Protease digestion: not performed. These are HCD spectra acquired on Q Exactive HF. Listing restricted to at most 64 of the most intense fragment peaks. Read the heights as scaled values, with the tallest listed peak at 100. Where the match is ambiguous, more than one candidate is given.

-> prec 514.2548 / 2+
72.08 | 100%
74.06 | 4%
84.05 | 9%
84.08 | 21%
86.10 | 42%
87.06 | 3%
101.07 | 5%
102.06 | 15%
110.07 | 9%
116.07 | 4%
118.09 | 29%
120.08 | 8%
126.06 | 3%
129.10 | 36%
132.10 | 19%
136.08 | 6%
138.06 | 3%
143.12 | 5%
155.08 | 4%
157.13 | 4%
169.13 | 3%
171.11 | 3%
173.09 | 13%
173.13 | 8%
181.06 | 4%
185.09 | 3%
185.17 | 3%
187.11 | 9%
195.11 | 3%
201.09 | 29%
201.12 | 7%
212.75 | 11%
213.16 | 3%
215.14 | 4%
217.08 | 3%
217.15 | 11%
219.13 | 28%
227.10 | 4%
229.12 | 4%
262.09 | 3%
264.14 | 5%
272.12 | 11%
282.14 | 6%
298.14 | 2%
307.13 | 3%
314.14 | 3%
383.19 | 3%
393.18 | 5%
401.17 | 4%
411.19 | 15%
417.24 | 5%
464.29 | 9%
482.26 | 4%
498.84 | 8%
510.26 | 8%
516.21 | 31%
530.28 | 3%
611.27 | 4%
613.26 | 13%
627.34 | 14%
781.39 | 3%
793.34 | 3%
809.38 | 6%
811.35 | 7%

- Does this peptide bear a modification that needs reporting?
  No, nothing to report.

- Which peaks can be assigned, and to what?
  72.08 -> imm V | 201.09 -> b2+ | 118.09 -> y1+ | 102.06 -> imm E | 411.19 -> int. EPPS | 627.34 -> y6+ | 173.09 -> a2+ | 217.15 -> y2+ | 272.12 -> b3+ | 84.05 -> imm E-H2O | 510.26 -> int. PPSEV | 811.35 -> b8+ | 282.14 -> int. PPS | 264.14 -> int. PPS-H2O | 401.17 -> b4+ | 793.34 -> b8-H2O+ | 314.14 -> int. PSE | 530.28 -> y5+ | 298.14 -> int. AEP

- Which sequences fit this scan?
  AEAEPPSEVV
Probability: 0.99
Competing matches: none close

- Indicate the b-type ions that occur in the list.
  b2, b3, b4 and b8.

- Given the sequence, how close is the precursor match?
  We calculate m/z 514.2508, so the error is +7.9 ppm.